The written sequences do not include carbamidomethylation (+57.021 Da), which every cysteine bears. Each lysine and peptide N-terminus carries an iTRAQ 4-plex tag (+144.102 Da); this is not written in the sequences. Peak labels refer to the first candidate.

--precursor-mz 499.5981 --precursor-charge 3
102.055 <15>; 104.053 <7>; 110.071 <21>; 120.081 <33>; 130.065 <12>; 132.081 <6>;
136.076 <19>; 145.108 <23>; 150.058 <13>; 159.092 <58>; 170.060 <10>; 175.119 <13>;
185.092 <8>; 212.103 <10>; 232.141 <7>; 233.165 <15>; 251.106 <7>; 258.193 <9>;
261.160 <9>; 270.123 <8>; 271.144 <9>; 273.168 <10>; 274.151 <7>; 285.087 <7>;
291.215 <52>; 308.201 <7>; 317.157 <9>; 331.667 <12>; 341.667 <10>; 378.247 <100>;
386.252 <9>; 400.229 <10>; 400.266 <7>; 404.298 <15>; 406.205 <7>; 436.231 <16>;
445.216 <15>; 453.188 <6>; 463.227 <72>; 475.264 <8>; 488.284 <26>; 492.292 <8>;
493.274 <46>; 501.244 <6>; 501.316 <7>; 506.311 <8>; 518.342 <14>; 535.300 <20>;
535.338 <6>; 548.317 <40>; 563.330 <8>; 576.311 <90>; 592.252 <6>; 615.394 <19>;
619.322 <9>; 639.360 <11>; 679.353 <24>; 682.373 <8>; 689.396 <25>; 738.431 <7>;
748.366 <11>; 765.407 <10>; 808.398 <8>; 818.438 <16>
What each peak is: 291.215 y1 +K | 378.247 y2 +S | 493.274 y3 +D | 679.353 y4 +W | 808.398 y5 +E | 232.141 b1 +S | 406.205 b3 +SS | 463.227 b4 +G | 576.311 b5 +L | 689.396 b6 +L | 818.438 b7 +E | 475.264 y3-H2O | 331.667 y4-NH3++ | 445.216 b4-H2O | 548.317 a5 | 102.055 E immonium | 159.092 W immonium | 145.108 cleaved tag
Likeliest peptide: SSSGLLEWDSK 99%
Modifications: only the fixed ones; Elemental formula: C60[13C]6H105N15[15N]2O22; Error: -2.5 ppm; Explained intensity: 55%; Cleavages seen: 9 of 10; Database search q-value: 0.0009; Protein match: Heterogeneous nuclear ribonucleoprotein L (Hnrnpl, Q8R081); Protein positions: 539-549; Protein's organism: Mus musculus; Order taken from the database: none

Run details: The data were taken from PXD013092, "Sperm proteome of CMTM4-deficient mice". The sample is from Mus musculus. Conditions of this sample: material: sperm; itraq mix: Cmtm4 knockout and wild type. Digested with trypsin. Which instrument? Q Exactive.